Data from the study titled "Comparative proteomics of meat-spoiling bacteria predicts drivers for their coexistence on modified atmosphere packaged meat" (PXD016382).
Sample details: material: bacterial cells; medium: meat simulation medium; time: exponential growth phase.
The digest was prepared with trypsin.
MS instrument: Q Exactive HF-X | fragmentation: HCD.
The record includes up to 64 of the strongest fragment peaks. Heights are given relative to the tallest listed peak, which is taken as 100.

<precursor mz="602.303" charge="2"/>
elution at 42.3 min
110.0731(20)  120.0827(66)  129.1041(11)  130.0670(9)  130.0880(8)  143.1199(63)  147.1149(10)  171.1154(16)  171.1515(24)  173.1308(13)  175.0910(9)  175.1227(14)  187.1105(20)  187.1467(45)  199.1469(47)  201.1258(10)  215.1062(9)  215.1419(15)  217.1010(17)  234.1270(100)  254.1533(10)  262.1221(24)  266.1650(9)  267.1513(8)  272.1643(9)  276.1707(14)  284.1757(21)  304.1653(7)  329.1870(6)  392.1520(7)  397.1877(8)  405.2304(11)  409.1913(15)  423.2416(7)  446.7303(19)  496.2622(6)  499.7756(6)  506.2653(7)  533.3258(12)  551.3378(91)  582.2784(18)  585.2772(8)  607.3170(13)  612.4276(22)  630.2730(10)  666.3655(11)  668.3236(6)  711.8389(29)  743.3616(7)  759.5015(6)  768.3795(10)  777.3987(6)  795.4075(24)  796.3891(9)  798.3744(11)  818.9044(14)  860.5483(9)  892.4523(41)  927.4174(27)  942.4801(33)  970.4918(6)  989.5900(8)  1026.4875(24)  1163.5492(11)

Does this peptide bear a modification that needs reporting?
Nope.

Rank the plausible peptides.
NFFEDPGLHK (99%)

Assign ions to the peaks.
234.1270 (a2) | 551.3378 (y5) | 120.0827 (imm. F) | 942.4801 (y8) | 795.4075 (y7) | 262.1221 (b2) | 284.1757 (y2) | 110.0731 (imm. H) | 409.1913 (b3) | 276.1707 (y5^2) | 666.3655 (y6) | 129.1041 (y1-H2O) | 405.2304 (internal PGLH) | 147.1149 (y1) | 266.1650 (y2-H2O) | 267.1513 (y2-NH3) | 130.0880 (y1-NH3) | 392.1520 (internal FED) | 777.3987 (y7-H2O)
Probably co-isolated: GITISTAHVEYETETR, charge 3, m/z 602.98; its peaks: 171.1154 (b2) | 175.1227 (y1) | 272.1643 (b3) | 506.2653 (y4) | 798.3744 (y6) | 927.4174 (y7) | 1026.4875 (y8) | 1163.5492 (y9)